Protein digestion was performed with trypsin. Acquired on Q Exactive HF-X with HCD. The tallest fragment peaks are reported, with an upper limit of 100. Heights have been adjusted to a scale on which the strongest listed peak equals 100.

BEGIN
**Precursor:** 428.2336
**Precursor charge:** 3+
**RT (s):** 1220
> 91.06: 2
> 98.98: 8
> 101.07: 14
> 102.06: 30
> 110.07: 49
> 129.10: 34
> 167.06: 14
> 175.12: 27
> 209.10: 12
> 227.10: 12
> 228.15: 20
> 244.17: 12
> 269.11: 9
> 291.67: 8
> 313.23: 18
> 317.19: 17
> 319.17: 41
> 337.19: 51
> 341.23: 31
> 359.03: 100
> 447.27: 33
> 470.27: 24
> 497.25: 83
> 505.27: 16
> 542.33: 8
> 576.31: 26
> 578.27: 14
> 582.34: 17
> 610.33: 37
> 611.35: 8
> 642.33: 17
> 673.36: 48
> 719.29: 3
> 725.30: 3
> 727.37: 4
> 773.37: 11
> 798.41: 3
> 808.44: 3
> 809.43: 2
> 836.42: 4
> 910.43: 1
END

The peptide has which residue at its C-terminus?
That is arginine (R).

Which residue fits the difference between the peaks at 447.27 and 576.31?
Gap of 129.04 observed, consistent with residue mass 129.04 for glutamate (E).

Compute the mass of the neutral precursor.
1281.679 Da, obtained as 3 × (m/z − 1.00728).

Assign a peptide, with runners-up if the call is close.
GRGPELPEKGSR
ID confidence: confident

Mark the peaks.
* 497.25 = b5
* 337.19 = y6(2+)
* 673.36 = y6
* 319.17 = y3
* 610.33 = b6
* 447.27 = y4
* 102.06 = imm. E
* 175.12 = y1
* 576.31 = y5
* 582.34 = a6
* 836.42 = b8
Further peaks fit a co-eluting peptide: RALEQEAHMHSTAAR, 4+, precursor 427.71. Ions: b2 228.15, y3 317.19, b3 341.23, b4 470.27, y5 505.27, y6 642.33, b6 727.37, y7 773.37, b7 798.41, y8 910.43